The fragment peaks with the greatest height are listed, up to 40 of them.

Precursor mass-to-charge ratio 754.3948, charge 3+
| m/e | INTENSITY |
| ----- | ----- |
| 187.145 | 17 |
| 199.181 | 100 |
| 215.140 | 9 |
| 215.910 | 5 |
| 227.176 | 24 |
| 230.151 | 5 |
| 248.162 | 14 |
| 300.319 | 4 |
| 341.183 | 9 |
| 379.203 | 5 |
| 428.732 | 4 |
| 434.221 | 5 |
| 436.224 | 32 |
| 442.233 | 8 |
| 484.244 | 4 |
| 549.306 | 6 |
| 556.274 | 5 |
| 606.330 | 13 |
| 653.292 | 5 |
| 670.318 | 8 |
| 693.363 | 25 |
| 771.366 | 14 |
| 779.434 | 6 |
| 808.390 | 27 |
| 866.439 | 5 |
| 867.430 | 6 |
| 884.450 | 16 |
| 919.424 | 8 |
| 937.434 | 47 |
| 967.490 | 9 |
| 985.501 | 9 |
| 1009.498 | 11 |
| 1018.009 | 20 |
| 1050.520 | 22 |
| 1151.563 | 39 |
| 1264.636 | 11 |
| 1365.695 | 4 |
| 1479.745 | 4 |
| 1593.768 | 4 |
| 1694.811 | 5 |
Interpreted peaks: y2 at 248.16, y3 at 379.20, y4 at 436.22, y5 at 549.31, y6 at 606.33, y7 at 693.36, y8 at 808.39, y9 at 937.43, y10 at 1050.52, y11 at 1151.56, y13 at 1365.70, y14 at 1479.75, y15 at 1593.77, y19(2+) at 1018.01, b2 at 227.18, y2-H2O at 230.15, y9-H2O at 919.42, y19-NH3(2+) at 1009.50, a2 at 199.18, int TL-CO at 187.15, int TL at 215.14, int PDK at 341.18, int PDKT at 442.23, int PDKTN at 556.27, int PDKTNN at 670.32
Plausible peptides:
- IIPDKTNNTLTIEDSGIGMTK: firm, 99%
Chemical formula: C96H165N25O35S
Error: +0.2 ppm
Backbone bonds with an ion: 14 of 20
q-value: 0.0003
Protein's organism: Plasmodium falciparum
Neutral mass: 2260.163 Da
Order not fixed by the main ion series: P3-T6, T9-L10, T20-K21

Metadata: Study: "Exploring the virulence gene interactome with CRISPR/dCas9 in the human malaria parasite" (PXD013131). Sample source (organism): Plasmodium falciparum 3D7. Conditions of this sample: strain: 3D7. The peptides result from digestion with trypsin. Fragmentation by HCD; spectra measured on Q Exactive HF-X.